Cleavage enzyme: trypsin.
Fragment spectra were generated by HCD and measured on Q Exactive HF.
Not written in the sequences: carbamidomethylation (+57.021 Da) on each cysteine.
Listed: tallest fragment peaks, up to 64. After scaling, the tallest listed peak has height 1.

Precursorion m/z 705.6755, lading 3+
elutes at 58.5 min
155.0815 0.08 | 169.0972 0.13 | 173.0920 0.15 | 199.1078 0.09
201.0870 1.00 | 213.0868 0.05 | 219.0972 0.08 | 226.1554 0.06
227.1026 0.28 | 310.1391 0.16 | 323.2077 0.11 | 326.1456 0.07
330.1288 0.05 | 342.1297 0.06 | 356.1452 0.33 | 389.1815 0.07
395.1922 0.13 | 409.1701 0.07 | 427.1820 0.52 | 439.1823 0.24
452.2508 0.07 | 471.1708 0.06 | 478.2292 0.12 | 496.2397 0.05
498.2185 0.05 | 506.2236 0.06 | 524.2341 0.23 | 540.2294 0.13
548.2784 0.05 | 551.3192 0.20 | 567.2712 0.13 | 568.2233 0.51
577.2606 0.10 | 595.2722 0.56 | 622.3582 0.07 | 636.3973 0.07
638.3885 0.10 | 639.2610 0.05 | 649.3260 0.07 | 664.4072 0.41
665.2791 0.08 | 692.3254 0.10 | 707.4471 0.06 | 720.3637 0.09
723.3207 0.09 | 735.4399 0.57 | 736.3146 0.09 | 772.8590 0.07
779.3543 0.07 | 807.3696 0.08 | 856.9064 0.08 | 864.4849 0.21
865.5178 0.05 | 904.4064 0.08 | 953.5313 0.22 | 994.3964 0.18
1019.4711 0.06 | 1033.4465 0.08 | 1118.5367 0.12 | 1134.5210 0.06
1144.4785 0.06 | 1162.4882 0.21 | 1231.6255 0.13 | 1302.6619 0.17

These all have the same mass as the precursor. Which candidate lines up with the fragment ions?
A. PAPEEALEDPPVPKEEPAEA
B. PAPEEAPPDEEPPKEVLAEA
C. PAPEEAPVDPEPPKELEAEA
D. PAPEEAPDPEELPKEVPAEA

Answer: B, PAPEEAPPDEEPPKEVLAEA. Number of matched b and y ions: 5 for A, 12 for B, 6 for C and 10 for D.

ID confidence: 0.99
What each peak is: 219.0972 [y2], 953.5313 [y9], 169.0972 [b2], 395.1922 [b4], 524.2341 [b5], 595.2722 [b6], 692.3254 [b7], 904.4064 [b9], 1033.4465 [b10], 1162.4882 [b11], 807.3696 [b15²⁺], 856.9064 [b16²⁺], 201.0870 [y2-H2O], 506.2236 [b5-H2O], 577.2606 [b6-H2O], 1144.4785 [b11-H2O], 496.2397 [a5], 310.1391 [int PPD], 323.2077 [int PPK], 330.1288 [int EEA], 342.1297 [int PDE], 356.1452 [int PEE], 427.1820 [int APEE], 439.1823 [int PPDE], 452.2508 [int EPPK], 471.1708 [int PDEE], 551.3192 [int PPKEV], 568.2233 [int PPDEE], 638.3885 [int PKEVLA], 664.4072 [int PPKEVL], 665.2791 [int PPDEEP]